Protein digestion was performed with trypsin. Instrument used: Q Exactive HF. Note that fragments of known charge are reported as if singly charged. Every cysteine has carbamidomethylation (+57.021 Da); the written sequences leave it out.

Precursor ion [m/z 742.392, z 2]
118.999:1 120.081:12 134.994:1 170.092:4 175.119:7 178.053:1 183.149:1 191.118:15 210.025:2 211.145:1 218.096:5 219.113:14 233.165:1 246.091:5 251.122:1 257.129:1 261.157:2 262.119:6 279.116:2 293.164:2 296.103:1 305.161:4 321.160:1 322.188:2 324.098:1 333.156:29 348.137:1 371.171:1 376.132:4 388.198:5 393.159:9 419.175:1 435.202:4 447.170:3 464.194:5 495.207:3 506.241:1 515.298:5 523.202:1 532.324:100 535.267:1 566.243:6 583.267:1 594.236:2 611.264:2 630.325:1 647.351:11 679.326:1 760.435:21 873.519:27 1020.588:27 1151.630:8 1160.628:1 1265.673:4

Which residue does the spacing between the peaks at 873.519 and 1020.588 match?
Spacing 147.069 -> phenylalanine (F), residue mass 147.068.

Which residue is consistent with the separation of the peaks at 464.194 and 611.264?
The residue matching the gap of 147.070 is phenylalanine (F), residue mass 147.068.

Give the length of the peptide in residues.
Length: 12 residues.

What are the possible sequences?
{"AFNMFILDPIFR": "confident"}

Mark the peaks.
F immonium 120.081, y1 175.119, int(PI-CO) 183.149, a2 191.118, int(PI) 211.145, int(NM-CO) 218.096, b2 219.113, int(NM) 246.091, int(MF-CO) 251.122, int(FN) 262.119, int(MF) 279.116, a3 305.161, y2 322.188, b3 333.156, int(FNM) 393.159, b4-NH3 447.170, b4 464.194, int(NMFI) 506.241, y4-NH3 515.298, y4 532.324, a5 583.267, b5-NH3 594.236, b5 611.264, y5-NH3 630.325, y5 647.351, y6 760.435, y7 873.519, y8 1020.588, y9 1151.630, y10 1265.673

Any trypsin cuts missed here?
No missed cleavages.

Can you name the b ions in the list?
b2, b3, b4 and b5.

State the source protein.
Elongation factor 2 (EFT1, P32324, Saccharomyces cerevisiae), residues 272 to 283.

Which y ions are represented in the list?
y1, y2, y4, y5, y6, y7, y8, y9 and y10.